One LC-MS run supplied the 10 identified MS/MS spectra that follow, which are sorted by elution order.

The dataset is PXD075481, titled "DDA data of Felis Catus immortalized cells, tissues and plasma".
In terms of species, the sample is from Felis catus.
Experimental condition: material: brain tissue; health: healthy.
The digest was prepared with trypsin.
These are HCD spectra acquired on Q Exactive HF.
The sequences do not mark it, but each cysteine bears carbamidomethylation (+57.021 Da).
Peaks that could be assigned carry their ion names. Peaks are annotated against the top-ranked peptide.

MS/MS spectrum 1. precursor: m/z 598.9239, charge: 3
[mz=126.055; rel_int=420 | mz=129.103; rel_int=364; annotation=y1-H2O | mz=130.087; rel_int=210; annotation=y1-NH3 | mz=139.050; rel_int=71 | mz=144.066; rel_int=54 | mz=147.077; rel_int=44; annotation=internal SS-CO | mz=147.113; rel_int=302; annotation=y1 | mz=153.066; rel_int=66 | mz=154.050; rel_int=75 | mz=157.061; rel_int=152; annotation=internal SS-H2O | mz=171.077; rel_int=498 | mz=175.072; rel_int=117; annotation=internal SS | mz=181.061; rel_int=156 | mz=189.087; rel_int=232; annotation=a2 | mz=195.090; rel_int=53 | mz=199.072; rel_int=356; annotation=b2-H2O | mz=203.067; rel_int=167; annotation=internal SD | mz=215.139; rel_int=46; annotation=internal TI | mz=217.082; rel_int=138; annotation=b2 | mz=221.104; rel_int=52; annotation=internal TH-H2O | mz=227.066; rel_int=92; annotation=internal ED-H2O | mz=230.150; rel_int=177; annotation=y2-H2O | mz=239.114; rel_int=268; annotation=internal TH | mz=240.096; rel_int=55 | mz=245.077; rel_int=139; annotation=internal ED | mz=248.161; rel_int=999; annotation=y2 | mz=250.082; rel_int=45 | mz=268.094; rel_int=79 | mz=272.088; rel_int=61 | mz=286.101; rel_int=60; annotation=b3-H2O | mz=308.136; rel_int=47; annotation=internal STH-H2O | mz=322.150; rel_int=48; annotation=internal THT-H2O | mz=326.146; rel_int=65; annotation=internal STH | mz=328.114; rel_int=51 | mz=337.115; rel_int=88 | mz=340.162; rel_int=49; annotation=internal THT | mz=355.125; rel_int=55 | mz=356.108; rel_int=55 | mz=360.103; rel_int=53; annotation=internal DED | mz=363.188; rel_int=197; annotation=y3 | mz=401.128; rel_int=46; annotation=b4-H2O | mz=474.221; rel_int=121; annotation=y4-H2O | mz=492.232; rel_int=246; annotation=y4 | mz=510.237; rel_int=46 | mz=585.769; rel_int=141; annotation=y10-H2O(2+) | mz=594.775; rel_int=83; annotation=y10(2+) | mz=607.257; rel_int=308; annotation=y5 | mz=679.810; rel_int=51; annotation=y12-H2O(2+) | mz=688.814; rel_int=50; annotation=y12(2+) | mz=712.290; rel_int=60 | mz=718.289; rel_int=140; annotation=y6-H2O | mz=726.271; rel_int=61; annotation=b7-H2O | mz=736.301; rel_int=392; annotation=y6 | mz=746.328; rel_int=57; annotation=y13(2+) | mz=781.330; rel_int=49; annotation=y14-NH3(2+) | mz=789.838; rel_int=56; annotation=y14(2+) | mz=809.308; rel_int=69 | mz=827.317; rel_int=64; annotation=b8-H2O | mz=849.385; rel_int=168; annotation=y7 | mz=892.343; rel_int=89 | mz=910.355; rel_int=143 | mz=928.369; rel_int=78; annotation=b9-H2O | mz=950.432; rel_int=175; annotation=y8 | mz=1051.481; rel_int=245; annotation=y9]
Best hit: ESSDSTHTTIEDEDTK, 99%

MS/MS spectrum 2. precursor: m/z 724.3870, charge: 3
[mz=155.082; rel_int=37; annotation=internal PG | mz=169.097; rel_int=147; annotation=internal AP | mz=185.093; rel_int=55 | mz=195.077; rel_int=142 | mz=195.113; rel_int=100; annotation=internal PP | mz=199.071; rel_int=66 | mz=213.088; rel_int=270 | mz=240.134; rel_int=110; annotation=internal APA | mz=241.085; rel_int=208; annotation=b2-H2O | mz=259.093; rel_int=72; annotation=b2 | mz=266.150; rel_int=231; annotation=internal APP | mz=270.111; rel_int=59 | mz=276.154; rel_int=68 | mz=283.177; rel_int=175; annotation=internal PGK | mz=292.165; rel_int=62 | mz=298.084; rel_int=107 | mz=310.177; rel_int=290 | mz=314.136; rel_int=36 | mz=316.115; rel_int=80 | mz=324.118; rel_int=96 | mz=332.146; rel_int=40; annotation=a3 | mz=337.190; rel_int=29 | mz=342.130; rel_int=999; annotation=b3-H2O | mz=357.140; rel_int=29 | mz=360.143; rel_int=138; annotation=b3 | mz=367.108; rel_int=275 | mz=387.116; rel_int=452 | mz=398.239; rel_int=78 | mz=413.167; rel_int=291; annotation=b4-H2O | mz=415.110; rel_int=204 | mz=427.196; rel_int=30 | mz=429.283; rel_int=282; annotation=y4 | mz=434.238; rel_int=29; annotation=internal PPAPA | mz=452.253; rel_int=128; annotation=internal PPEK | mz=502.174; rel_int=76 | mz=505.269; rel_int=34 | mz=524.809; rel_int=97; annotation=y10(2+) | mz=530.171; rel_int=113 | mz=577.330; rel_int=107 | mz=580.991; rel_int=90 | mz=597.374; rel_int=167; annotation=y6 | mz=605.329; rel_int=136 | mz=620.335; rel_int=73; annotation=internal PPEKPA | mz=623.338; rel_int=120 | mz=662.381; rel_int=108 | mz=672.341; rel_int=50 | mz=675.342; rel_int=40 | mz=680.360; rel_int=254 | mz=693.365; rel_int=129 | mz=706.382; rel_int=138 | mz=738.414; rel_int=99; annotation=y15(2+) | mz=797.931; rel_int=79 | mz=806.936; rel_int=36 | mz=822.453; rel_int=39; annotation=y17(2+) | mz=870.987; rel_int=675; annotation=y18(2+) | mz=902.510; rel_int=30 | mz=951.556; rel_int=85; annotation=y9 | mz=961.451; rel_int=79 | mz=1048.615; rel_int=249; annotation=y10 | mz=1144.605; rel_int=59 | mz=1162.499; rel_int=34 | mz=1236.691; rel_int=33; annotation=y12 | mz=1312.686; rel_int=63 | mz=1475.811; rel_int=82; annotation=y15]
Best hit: [Acetyl]-SETAPPAPAASTPPEKPAPGKK, 90%

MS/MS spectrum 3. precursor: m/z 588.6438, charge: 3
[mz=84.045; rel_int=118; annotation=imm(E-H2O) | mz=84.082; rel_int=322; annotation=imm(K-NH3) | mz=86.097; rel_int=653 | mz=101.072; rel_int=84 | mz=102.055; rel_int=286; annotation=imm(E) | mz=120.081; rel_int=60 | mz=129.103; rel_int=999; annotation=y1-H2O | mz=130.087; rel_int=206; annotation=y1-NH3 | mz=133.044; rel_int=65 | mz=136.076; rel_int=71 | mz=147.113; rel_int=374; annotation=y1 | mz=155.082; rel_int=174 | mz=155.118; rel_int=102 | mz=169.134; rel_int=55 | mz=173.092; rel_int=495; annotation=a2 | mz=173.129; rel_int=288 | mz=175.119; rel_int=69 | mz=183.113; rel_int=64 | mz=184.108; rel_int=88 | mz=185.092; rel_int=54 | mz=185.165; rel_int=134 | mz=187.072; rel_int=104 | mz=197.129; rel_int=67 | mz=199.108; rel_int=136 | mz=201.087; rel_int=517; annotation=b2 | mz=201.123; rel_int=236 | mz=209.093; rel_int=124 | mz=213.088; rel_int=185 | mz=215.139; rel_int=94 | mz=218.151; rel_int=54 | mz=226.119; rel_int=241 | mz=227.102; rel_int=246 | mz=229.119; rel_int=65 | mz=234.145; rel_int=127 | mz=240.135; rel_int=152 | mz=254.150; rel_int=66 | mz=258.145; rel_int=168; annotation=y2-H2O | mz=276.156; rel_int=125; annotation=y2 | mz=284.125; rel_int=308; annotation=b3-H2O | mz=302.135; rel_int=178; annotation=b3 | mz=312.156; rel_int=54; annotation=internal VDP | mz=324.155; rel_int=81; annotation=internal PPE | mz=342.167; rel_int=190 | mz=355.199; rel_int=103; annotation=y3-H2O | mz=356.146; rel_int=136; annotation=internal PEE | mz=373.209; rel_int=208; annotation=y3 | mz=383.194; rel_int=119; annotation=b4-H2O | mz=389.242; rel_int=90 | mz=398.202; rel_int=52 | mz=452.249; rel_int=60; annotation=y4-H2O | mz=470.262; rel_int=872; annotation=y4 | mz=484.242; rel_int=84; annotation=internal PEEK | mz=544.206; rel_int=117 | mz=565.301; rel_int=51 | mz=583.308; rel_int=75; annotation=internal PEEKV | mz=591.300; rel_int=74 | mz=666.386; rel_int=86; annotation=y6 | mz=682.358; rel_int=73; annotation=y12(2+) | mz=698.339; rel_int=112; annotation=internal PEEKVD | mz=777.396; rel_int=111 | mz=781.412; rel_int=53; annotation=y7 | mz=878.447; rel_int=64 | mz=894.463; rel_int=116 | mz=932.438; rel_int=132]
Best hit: AETVPEEKVDPVPPEK, 99%

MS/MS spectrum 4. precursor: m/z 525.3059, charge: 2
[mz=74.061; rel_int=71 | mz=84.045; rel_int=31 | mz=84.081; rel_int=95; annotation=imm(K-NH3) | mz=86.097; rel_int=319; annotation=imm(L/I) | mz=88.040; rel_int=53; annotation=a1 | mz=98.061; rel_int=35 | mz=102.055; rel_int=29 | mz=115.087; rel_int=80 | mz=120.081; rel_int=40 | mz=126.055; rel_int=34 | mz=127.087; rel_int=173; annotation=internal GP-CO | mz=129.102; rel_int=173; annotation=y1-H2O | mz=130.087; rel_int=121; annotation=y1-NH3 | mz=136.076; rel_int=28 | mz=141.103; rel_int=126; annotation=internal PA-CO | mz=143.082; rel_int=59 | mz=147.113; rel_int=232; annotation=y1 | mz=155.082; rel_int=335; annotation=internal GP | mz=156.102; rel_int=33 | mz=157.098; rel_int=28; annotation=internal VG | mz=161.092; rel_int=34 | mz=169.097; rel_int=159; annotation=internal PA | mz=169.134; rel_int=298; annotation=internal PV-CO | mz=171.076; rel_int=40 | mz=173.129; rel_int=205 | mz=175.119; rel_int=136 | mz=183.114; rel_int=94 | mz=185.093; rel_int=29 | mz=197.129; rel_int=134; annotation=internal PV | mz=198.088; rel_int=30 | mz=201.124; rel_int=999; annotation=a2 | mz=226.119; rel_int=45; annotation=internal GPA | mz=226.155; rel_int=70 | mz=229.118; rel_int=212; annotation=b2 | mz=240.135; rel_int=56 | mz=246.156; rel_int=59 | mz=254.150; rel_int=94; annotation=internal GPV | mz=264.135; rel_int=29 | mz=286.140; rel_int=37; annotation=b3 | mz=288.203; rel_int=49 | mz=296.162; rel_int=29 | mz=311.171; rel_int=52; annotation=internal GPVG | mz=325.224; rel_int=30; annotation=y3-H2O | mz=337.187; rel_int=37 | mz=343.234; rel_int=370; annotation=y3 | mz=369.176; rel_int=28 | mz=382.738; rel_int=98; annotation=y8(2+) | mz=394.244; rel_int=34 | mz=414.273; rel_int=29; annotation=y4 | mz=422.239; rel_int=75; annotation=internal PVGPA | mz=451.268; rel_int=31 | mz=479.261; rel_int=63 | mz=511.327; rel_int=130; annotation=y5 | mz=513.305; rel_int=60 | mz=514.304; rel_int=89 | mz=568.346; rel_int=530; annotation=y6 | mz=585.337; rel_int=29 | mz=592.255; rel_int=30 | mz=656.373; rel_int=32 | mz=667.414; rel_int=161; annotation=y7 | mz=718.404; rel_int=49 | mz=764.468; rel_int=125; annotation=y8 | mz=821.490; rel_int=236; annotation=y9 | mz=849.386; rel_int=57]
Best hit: DLGPVGPAPVK, 99%

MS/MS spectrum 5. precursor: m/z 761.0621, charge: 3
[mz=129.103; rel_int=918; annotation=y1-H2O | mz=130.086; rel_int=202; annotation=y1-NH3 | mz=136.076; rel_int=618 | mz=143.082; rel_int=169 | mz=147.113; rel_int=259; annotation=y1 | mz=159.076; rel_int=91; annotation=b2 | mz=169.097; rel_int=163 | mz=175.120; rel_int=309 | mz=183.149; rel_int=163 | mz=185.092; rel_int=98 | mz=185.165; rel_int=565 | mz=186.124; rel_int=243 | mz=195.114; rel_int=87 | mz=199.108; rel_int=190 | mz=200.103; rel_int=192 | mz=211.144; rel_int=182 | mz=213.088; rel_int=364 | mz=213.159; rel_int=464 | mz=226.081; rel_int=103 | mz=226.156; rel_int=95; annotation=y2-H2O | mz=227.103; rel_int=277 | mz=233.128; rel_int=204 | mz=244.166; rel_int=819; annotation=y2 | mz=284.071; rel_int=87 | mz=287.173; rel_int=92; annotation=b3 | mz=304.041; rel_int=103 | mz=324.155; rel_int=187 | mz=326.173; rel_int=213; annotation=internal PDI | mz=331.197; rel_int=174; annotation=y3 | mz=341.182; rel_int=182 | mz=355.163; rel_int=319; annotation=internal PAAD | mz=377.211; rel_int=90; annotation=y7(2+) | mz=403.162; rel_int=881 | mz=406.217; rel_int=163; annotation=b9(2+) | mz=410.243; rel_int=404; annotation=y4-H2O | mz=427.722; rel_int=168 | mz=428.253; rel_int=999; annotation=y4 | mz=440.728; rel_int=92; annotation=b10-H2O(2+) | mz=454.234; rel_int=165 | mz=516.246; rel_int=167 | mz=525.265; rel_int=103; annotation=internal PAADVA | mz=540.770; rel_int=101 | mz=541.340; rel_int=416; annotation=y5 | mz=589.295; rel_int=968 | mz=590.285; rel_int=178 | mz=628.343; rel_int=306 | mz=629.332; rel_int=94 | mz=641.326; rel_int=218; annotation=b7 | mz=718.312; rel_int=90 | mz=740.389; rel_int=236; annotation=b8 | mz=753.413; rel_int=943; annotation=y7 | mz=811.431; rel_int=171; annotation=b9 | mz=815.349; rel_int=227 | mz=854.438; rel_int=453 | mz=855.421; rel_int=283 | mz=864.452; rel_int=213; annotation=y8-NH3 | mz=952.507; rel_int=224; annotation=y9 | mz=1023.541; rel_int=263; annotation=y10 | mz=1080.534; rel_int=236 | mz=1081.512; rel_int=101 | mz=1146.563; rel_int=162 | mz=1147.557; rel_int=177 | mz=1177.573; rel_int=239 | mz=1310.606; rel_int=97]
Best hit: TGKPAADVASSSSVAAQPDIPSPK, 99%

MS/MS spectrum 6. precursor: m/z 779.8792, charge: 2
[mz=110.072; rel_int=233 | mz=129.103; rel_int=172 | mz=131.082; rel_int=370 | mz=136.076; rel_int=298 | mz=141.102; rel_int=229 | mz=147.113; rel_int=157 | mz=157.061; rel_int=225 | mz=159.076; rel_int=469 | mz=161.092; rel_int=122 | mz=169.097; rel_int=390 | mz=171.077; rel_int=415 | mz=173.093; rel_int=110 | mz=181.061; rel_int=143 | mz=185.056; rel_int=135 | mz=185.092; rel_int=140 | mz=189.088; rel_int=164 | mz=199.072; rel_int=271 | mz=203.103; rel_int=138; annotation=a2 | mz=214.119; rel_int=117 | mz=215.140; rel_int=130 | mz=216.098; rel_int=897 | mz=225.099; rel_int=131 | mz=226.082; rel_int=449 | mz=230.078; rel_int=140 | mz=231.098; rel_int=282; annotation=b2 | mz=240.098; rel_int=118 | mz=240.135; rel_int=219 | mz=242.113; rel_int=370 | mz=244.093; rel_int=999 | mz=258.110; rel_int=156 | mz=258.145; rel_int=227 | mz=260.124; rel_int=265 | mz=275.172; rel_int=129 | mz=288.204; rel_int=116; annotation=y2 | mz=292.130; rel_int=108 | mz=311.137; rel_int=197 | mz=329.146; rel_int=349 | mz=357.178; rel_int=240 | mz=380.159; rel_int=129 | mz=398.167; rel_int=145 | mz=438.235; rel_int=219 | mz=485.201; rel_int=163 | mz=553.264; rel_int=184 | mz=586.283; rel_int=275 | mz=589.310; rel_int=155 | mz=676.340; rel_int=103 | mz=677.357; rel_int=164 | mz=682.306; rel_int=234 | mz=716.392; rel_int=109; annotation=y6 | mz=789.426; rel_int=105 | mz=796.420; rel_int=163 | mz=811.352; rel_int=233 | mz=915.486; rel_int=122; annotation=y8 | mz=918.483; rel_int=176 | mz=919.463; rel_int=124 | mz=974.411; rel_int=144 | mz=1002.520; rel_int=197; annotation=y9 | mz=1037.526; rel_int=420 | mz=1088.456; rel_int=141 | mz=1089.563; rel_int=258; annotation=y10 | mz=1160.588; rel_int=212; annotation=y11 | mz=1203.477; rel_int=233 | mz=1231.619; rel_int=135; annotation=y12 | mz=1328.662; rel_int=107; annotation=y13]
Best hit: TEPAASSQAAVEELR, 90%
Another precursor seems to contribute: NEIDNYEEDYQK (2+), giving y1 147.113, b2 244.093, y2 275.172, b3 357.178, y3 438.235, y4 553.264, y5 682.306, y7 974.411, y8 1088.456, y9 1203.477

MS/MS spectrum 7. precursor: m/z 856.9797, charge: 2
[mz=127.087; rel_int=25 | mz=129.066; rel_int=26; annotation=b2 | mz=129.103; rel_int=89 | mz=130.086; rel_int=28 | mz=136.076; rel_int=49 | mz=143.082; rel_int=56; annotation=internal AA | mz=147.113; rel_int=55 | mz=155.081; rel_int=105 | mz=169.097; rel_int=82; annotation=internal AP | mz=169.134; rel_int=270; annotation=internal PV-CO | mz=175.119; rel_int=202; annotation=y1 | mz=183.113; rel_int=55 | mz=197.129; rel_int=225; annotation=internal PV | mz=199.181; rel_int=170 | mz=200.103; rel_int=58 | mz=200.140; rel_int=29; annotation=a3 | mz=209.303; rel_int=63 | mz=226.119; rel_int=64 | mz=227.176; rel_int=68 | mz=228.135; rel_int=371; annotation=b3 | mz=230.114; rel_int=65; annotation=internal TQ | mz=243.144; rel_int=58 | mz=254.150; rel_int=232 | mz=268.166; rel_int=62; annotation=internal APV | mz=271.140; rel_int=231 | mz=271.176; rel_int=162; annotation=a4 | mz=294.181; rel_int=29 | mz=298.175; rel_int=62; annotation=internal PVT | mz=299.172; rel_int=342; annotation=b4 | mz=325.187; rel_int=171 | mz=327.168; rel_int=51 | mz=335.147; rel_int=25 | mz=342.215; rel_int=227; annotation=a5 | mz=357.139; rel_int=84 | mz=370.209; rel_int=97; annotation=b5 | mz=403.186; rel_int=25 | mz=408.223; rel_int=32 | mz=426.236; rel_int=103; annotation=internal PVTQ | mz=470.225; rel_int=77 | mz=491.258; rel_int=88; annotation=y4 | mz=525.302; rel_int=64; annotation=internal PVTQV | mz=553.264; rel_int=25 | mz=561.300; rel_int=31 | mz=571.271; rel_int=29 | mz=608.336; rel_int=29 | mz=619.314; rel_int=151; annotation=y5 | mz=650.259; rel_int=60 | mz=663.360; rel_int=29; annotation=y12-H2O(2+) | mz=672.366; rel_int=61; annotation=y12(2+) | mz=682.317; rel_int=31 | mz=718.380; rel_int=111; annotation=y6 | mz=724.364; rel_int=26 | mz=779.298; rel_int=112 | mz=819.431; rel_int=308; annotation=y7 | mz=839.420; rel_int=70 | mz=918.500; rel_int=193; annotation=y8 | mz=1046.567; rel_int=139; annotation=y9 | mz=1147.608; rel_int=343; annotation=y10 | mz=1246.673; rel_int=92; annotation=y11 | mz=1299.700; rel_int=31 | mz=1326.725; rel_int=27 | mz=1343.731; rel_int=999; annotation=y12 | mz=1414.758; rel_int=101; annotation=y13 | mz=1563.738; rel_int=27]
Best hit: AGVAAPVTQVTVQSTQR, 99%

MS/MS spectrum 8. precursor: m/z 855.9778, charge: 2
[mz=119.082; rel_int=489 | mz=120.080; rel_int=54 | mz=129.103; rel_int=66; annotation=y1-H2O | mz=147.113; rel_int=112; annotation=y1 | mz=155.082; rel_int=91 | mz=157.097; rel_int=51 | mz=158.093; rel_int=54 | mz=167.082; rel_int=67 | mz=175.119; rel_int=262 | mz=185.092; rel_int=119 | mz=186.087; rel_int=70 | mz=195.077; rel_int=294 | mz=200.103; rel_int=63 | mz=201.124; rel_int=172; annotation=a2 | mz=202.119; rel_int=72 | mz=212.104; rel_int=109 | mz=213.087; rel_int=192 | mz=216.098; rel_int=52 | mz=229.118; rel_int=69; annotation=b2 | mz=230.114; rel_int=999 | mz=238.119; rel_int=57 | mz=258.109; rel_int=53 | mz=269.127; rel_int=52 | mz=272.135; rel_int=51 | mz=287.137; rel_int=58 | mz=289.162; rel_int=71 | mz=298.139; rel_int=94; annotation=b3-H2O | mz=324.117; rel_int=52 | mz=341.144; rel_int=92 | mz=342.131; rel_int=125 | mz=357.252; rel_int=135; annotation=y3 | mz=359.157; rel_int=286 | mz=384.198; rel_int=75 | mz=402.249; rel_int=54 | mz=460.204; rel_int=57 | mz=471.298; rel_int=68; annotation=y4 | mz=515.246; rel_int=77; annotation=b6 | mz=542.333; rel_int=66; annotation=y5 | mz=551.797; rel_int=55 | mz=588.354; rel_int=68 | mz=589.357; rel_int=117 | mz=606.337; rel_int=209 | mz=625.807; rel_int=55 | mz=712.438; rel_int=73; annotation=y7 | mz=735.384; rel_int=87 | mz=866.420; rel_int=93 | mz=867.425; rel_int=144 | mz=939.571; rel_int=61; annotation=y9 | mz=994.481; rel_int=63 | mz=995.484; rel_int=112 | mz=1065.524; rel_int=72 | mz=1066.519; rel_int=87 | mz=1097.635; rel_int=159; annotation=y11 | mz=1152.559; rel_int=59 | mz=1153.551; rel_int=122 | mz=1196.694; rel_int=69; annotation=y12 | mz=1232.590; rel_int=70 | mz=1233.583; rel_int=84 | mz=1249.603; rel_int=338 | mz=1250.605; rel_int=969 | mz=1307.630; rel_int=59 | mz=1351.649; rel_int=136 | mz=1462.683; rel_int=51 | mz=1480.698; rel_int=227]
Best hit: DLSAGAVSAVQGIANPIK, 90%
Another precursor seems to contribute: TQETPSAQMEGFLNR (2+), giving y1 175.119, b2 230.114, y2 289.162, b3 359.157, y3 402.249, b4 460.204, y5 606.337, y6 735.384, y7 866.420, y8 994.481, y9 1065.524, y11 1249.603

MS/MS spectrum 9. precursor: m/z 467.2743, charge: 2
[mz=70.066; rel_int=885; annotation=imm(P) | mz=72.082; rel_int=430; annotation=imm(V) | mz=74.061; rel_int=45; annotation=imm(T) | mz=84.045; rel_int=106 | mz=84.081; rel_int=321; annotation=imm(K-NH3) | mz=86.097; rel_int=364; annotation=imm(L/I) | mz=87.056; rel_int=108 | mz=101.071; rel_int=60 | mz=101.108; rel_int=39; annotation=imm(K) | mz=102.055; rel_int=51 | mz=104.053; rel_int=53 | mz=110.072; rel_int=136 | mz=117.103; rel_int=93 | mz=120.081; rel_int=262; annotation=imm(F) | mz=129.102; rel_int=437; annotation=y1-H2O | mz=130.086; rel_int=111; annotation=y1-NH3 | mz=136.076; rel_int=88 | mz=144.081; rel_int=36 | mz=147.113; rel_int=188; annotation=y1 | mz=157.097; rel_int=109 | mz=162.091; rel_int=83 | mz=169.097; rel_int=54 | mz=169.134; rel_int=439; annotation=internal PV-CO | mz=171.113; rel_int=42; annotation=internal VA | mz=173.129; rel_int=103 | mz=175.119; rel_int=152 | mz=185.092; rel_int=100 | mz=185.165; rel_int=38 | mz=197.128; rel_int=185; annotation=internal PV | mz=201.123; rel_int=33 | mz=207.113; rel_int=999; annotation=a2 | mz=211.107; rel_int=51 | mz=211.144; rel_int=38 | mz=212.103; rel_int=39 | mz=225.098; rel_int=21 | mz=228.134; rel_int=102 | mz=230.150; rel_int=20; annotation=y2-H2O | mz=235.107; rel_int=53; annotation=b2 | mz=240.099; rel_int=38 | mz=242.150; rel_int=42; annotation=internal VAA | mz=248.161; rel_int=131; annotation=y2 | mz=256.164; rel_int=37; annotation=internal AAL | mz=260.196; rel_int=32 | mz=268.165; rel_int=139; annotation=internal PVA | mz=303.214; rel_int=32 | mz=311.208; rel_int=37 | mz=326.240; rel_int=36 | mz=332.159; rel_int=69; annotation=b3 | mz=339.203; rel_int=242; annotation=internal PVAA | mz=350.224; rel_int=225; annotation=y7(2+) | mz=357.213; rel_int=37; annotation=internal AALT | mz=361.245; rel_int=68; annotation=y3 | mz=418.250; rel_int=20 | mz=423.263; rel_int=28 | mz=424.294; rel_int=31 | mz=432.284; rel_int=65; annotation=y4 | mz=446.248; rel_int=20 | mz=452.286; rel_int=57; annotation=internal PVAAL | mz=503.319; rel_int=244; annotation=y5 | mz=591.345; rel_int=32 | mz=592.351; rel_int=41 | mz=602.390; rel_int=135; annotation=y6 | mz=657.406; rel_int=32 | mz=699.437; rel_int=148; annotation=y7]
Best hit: SFPVAALTK, 99%

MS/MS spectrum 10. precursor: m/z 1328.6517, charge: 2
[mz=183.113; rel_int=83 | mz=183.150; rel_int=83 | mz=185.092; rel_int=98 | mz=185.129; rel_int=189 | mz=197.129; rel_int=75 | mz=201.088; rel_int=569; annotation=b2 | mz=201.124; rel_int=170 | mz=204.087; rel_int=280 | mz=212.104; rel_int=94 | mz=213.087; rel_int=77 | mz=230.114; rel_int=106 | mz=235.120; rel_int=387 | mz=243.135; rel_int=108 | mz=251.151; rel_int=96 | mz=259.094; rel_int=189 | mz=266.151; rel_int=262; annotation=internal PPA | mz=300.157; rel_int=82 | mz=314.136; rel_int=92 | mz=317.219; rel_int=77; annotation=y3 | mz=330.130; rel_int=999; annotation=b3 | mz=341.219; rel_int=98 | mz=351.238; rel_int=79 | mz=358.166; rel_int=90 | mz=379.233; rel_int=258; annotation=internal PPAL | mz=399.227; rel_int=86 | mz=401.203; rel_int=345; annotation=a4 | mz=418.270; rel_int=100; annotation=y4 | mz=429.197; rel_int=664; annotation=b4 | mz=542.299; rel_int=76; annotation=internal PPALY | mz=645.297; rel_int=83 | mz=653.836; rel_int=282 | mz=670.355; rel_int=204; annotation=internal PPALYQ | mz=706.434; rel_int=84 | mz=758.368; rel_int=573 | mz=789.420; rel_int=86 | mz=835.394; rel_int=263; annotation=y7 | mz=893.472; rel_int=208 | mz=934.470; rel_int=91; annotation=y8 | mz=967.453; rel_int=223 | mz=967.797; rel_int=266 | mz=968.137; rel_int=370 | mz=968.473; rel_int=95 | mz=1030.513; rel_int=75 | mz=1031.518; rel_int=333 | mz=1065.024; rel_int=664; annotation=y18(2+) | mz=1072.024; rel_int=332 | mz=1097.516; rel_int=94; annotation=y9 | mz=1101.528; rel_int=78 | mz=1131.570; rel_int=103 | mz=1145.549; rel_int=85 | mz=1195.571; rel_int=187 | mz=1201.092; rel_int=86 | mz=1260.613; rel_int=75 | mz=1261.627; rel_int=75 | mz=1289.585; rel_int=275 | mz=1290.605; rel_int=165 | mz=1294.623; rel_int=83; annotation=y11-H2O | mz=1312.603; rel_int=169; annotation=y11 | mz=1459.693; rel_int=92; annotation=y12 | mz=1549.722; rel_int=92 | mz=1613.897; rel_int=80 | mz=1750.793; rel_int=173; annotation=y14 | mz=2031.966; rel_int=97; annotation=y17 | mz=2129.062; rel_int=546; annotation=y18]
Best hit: AEEVVPPALYQFSQYVCEQTGLK, 99%